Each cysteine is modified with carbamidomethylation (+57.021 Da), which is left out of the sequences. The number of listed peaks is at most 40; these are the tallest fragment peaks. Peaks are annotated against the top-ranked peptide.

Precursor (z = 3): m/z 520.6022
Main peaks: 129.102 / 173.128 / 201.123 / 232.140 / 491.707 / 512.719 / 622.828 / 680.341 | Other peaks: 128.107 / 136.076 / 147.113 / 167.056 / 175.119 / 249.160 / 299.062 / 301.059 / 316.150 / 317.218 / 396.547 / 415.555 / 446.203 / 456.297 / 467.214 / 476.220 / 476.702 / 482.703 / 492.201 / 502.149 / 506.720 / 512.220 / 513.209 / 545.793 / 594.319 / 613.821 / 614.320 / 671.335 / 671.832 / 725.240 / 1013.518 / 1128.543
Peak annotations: 175.119 y1 +R; 232.140 y2 +G; 545.793 y9^2+; 594.319 y10^2+ +P; 622.828 y11^2+ +G; 415.555 y11^3+; 680.341 y12^2+ +D; 201.123 b2 +TV; 316.150 b3 +D; 613.821 y11-18^2+; 614.320 y11-17^2+; 671.335 y12-18^2+; 671.832 y12-17^2+; 173.128 a2
Proposed peptides:
* TVDGPSGKLW[Oxidation]RDGR, probability 0.35
* something unlisted, probability 0.65
Neutral mass: 1558.785 Da

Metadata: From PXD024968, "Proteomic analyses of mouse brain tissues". Organism: Mus musculus. Digest: trypsin. The mass spectrometer used was Q Exactive HF, with HCD as the fragmentation method.